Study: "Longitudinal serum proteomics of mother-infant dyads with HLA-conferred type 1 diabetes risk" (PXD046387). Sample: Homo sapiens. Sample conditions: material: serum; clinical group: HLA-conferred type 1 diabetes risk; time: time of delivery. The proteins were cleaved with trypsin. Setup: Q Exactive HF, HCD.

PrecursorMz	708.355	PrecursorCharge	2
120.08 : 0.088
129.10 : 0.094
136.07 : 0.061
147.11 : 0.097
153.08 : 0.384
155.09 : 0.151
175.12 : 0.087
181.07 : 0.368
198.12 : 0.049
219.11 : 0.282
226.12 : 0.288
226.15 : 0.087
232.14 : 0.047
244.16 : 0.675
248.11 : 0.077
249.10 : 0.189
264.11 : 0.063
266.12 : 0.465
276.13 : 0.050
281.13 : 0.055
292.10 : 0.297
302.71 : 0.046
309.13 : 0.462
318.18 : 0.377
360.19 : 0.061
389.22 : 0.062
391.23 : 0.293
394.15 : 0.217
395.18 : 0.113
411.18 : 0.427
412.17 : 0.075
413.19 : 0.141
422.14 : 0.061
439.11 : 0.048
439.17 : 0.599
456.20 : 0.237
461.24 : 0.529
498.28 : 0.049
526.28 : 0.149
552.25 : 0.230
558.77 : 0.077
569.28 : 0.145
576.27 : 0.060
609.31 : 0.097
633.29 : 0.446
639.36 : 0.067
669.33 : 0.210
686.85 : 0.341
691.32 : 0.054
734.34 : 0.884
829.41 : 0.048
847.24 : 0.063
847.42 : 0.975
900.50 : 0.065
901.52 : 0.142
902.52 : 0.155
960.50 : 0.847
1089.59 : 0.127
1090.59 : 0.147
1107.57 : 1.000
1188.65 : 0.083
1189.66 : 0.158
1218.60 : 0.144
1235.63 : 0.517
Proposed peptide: [+43.0058]-HQFLLTGDTQGR (prob. 0.90)
Calculated mass: 1414.6953 Da
Explained intensity: 58%
Bonds covered: 11 of 11
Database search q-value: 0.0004
Precursor neutral mass: 1414.695 Da
Interpreted peaks: 120.08 -> immonium F; 153.08 -> a1; 175.12 -> y1; 181.07 -> b1; 232.14 -> y2; 276.13 -> int. QF; 281.13 -> a2; 292.10 -> b2-NH3; 309.13 -> b2; 360.19 -> y3; 389.22 -> int. QFL; 439.17 -> b3-NH3; 456.20 -> b3; 461.24 -> y4; 552.25 -> b4-NH3; 569.28 -> b4; 576.27 -> y5; 609.31 -> y11-H2O^2; 633.29 -> y6; 734.34 -> y7; 829.41 -> y8-H2O; 847.42 -> y8; 960.50 -> y9; 1107.57 -> y10; 1218.60 -> y11-NH3; 1235.63 -> y11